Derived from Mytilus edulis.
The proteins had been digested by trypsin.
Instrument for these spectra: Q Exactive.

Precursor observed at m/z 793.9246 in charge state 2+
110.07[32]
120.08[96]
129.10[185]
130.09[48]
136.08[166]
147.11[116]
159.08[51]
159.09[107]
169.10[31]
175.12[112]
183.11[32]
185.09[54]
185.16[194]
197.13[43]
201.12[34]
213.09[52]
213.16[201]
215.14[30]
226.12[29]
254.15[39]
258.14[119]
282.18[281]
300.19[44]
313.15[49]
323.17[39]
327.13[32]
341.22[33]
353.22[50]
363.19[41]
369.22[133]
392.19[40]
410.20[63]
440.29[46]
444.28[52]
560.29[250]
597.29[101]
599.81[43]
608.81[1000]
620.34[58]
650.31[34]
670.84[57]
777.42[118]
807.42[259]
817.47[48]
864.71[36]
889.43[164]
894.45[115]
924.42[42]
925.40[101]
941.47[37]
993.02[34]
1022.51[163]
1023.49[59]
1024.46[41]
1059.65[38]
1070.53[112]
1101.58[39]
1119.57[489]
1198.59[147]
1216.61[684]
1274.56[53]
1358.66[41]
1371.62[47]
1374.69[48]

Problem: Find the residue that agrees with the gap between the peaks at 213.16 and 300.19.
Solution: A residue mass of 87.03, that of serine (S), matches the observed gap of 87.03.

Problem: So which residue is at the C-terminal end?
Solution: K, that is, lysine.

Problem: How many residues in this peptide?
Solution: Its length is 16 residues.

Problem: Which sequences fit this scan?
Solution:
- VLSAPPGASPISFSEK (prob. 99%)

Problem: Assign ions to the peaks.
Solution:
120.08  immonium F
129.10  y1-H2O
130.09  y1-NH3
147.11  y1
159.08  internal SA
169.10  internal AP
183.11  internal LS-H2O
185.09  internal SP
185.16  a2
201.12  internal LS
213.16  b2
226.12  internal PGA
258.14  y2-H2O
282.18  b3-H2O
300.19  b3
313.15  internal PGAS
323.17  internal APPG
353.22  b4-H2O
363.19  y3
410.20  internal PPGAS
560.29  y11 2+
597.29  y5
599.81  y12-H2O 2+
608.81  y12 2+
807.42  y7
894.45  y8
1022.51  y10
1119.57  y11
1198.59  y12-H2O
1216.61  y12
1374.69  y14

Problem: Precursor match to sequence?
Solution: The mass error is -0.3 ppm, as the calculated m/z is 793.9249.

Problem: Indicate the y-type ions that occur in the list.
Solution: y1, y3, y5, y7, y8, y10, y11, y12 and y14.

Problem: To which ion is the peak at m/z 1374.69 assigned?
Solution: m/z 1374.69, ion y14, the last 14 residues (SAPPGASPISFSEK), charge 1+.